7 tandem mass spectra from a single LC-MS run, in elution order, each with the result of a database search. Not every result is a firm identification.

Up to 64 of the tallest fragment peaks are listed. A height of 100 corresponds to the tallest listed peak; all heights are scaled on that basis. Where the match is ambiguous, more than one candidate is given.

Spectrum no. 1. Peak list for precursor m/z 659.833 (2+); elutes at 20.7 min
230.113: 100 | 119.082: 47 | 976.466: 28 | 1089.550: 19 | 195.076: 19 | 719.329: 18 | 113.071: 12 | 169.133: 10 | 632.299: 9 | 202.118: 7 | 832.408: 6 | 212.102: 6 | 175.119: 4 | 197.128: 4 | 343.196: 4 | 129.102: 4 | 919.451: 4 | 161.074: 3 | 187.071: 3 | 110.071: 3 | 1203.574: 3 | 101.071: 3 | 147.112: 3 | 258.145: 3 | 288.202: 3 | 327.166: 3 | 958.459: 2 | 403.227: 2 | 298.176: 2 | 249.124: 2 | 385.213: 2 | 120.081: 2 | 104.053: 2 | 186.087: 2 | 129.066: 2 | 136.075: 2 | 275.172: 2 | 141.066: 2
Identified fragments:
y1+ +K: 147.112
y2+ +Q: 275.172
y3+ +Q: 403.227
y6+ +GGN(+0.98): 632.299
y7+ +S: 719.329
y8+ +L: 832.408
y9+ +S: 919.451
y10+ +G: 976.466
y11+ +I: 1089.550
b2+ +TQ: 230.113
b3+ +I: 343.196
y1-H2O+: 129.102
y2-NH3+: 258.145
y10-H2O+: 958.459
b2-H2O+: 212.102
a2+: 202.118
imm(Q): 101.071
Assignment: TQIGSLSGGN(+0.98)QQK, fairly high, 95%
Modified residues: deamidation on N10
Molecular formula: C53H91N17O22
Bond coverage: 9 of 12
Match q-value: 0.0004
Protein's organism: Escherichia coli

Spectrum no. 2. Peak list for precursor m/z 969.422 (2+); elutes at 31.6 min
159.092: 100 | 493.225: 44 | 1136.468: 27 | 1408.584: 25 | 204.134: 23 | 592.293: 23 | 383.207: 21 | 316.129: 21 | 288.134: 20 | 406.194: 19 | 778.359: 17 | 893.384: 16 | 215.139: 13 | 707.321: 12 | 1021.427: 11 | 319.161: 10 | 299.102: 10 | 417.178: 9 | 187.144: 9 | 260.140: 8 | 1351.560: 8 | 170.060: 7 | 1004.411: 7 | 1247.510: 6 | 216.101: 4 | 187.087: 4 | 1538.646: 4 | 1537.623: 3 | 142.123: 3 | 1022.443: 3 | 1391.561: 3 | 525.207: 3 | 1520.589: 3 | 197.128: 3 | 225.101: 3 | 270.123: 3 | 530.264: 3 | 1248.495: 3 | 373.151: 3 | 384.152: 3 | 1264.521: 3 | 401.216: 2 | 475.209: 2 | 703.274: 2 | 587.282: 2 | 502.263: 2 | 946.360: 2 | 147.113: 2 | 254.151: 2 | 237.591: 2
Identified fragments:
y1+ +K: 147.113
y2+ +G: 204.134
y3+ +D: 319.161
y4+ +S: 406.194
y5+ +S: 493.225
y6+ +V: 592.293
y7+ +D: 707.321
y8+ +A: 778.359
y9+ +D: 893.384
y11+ +N(+0.98)Q: 1136.468
y12+ +Q: 1264.521
y13+ +S: 1351.560
y14+ +G: 1408.584
y15+ +E: 1537.623
b2+ +IT: 215.139
b3+ +W: 401.216
b4+ +E: 530.264
b5+ +G: 587.282
y10-NH3+: 1004.411
y12-NH3+: 1247.510
y14-NH3+: 1391.561
y15-NH3+: 1520.589
b2-H2O+: 197.128
b3-H2O+: 383.207
a2+: 187.144
a4+: 502.263
int TW-CO: 260.140
int TW-H2O: 270.123
int TW: 288.134
int WE: 316.129
int WEG: 373.151
int TWE: 417.178
imm(W): 159.092
Assignment: ITWEGSQN(+0.98)QDADVSSDGK, fairly high, 95%
Modified residues: deamidation on N8
Molecular formula: C79H120N22O35
Bond coverage: 15 of 17
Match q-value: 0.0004
Protein's organism: Escherichia coli

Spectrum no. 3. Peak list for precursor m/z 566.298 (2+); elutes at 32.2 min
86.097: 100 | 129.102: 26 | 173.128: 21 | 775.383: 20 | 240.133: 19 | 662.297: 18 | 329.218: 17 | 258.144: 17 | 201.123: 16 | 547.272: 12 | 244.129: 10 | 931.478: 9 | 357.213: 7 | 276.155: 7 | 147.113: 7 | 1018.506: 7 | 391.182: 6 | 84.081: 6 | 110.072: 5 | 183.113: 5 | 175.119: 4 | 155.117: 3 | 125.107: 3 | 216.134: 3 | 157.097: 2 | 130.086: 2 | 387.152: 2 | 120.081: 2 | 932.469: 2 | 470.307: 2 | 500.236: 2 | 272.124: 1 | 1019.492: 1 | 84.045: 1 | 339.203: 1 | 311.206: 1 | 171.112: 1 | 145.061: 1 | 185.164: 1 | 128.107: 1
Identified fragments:
y1+ +K: 147.113
y2+ +E: 276.155
y3+ +D: 391.182
y5+ +GV: 547.272
y6+ +N(+0.98): 662.297
y7+ +L: 775.383
y9+ +GV: 931.478
y10+ +S: 1018.506
b2+ +LS: 201.123
b3+ +G: 258.144
b4+ +V: 357.213
y1-H2O+: 129.102
y1-NH3+: 130.086
b2-H2O+: 183.113
b3-H2O+: 240.133
b4-H2O+: 339.203
a2+: 173.128
a4+: 329.218
int SG: 145.061
int GV: 157.097
int SGV: 244.129
int N(+0.98)GV: 272.124
int N(+0.98)GVD: 387.152
imm(E-H2O): 84.045
imm(K-NH3): 84.081
imm(L/I): 86.097
Assignment: LSGVLN(+0.98)GVDEK, high, 99%
Modified residues: deamidation on N6
Molecular formula: C48H82N12O19
Bond coverage: 9 of 10
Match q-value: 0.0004
Protein's organism: Escherichia coli

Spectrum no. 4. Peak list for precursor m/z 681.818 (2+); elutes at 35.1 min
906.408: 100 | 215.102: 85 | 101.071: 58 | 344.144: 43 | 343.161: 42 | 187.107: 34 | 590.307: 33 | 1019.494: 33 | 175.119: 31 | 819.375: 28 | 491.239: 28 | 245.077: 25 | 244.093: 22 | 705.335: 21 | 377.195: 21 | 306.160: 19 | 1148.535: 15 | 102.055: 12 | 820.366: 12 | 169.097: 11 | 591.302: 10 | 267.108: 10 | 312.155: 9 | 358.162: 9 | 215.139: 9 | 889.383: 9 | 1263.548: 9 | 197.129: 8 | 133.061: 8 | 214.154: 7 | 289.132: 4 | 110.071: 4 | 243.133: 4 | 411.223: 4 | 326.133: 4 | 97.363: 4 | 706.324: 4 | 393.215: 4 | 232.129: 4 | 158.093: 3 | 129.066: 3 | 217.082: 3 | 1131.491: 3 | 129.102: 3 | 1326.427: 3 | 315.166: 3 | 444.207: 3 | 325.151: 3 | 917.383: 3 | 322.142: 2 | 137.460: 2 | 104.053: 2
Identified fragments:
y1+ +R: 175.119
y2+ +M: 306.160
y3+ +A: 377.195
y4+ +N: 491.239
y5+ +V: 590.307
y6+ +D: 705.335
y7+ +N: 819.375
y8+ +S: 906.408
y9+ +L: 1019.494
y10+ +Q(+0.98): 1148.535
b2+ +VD: 215.102
b3+ +Q(+0.98): 344.144
y1-NH3+: 158.093
y2-NH3+: 289.132
y8-NH3+: 889.383
b3-H2O+: 326.133
a2+: 187.107
int Q(+0.98)L-CO: 215.139
int DQ(+0.98)-CO: 217.082
int Q(+0.98)L: 243.133
int DQ(+0.98): 245.077
int LSN: 315.166
int DQ(+0.98)L: 358.162
int Q(+0.98)LSN: 444.207
imm(M): 104.053
Assignment: VDQ(+0.98)LSNDVNAMR, high, 99%
Modified residues: deamidation on Q3
Molecular formula: C54H91N17O22S
Bond coverage: 10 of 11
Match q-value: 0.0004
Protein's organism: Escherichia coli

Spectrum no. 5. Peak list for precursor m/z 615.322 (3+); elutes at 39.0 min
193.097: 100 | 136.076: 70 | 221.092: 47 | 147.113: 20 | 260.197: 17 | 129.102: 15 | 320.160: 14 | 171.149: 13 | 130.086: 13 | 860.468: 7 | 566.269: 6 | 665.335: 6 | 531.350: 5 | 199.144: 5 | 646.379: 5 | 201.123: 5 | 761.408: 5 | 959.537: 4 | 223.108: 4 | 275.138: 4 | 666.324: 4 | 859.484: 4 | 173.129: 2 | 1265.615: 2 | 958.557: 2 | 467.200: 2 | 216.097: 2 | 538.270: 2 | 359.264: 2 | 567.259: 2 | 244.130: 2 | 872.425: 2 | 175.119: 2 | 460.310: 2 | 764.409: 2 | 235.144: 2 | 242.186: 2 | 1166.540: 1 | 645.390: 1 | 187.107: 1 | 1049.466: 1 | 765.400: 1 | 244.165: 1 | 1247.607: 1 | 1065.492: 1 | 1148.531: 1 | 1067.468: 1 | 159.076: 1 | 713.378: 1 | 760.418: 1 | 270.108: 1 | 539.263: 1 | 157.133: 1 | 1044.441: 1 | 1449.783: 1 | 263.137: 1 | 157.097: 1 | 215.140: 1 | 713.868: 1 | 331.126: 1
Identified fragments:
y1+ +K: 147.113
y2+ +I: 260.197
y3+ +V: 359.264
y4+ +T: 460.310
y5+ +A: 531.350
y6+ +N(+0.98): 646.379
y7+ +D: 761.408
y8+ +V: 860.468
y9+ +V: 959.537
y13++: 713.378
b2+ +GY: 221.092
b3+ +V: 320.160
y1-H2O+: 129.102
y1-NH3+: 130.086
y2-H2O+: 242.186
a2+: 193.097
int VV-CO: 171.149
int VT-CO: 173.129
int VV: 199.144
int VT: 201.123
int TN: 216.097
int YV-CO: 235.144
int YV: 263.137
int TNNH: 467.200
imm(Y): 136.076
Assignment: GYVVTNNHVVDN(+0.98)ATVIK, fairly high, 90%
Modified residues: deamidation on N12
Molecular formula: C81H130N22O27
Bond coverage: 12 of 16
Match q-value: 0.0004
Protein's organism: Escherichia coli

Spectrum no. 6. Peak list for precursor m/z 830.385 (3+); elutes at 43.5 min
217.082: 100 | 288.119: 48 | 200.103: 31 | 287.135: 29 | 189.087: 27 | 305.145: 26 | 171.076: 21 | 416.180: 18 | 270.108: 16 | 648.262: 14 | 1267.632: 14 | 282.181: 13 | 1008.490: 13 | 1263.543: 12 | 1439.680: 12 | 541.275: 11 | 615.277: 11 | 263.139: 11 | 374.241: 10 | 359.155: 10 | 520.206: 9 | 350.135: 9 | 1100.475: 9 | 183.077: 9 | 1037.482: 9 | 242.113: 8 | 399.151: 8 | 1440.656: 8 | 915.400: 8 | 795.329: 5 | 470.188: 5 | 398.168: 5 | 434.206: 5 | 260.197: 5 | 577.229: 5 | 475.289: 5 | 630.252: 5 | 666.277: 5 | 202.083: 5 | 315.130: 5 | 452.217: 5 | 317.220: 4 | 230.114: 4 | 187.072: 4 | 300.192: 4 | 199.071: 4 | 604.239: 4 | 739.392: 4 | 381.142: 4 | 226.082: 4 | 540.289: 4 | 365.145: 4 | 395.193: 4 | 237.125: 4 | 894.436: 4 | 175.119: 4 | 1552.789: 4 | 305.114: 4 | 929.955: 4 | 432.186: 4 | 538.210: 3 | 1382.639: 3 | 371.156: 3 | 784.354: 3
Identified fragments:
y2+ +LK: 260.197
y3+ +G: 317.220
y4+ +G: 374.241
y5+ +T: 475.289
y7+ +TY: 739.392
y12+: 1267.632
y13+ +N(+0.98): 1382.639
y14+ +G: 1439.680
y15+ +I: 1552.789
y20++: 1037.482
b2+ +TD: 217.082
b3+ +A: 288.119
b4+ +Q: 416.180
y3-NH3+: 300.192
b2-H2O+: 199.071
b3-H2O+: 270.108
b4-H2O+: 398.168
b4-NH3+: 399.151
a2+: 189.087
int DA: 187.072
int AQ: 200.103
int DAQ: 315.130
int N(+0.98)TAA: 359.155
Assignment: TDAQN(+0.98)TAAYIGN(+0.98)GDRAETYTGGLK, very low, 35%; anything else, medium, 65%

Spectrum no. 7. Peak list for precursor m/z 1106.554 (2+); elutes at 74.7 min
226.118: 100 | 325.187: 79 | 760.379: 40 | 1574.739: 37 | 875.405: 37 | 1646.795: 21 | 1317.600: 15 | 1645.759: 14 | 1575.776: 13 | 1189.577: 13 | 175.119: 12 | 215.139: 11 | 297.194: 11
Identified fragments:
y1+ +R: 175.119
y6+: 760.379
y7+ +N(+0.98): 875.405
y11+: 1317.600
y14+ +GSL: 1574.739
y15+ +A: 1645.759
a2+: 215.139
int PQ: 226.118
int PQV: 325.187
Assignment: EIPQVAGSLEEALN(+0.98)ELDLDR, fairly high, 90%
Modified residues: deamidation on N14
Molecular formula: C94H154N24O37
Bond coverage: 6 of 19
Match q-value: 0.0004
Protein's organism: Escherichia coli

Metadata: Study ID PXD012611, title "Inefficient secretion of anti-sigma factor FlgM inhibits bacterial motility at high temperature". Sample organism: Escherichia coli. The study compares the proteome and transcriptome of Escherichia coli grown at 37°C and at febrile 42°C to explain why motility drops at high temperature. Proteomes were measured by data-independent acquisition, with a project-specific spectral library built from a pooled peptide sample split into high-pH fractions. Experimental condition: run type: fraction series; material: cells; pool: peptides of all growth temperatures (37°C and 42°C); extract: high pH reversed-phase peptide fraction. Protease for the digest: trypsin. Spectrometer: Q Exactive.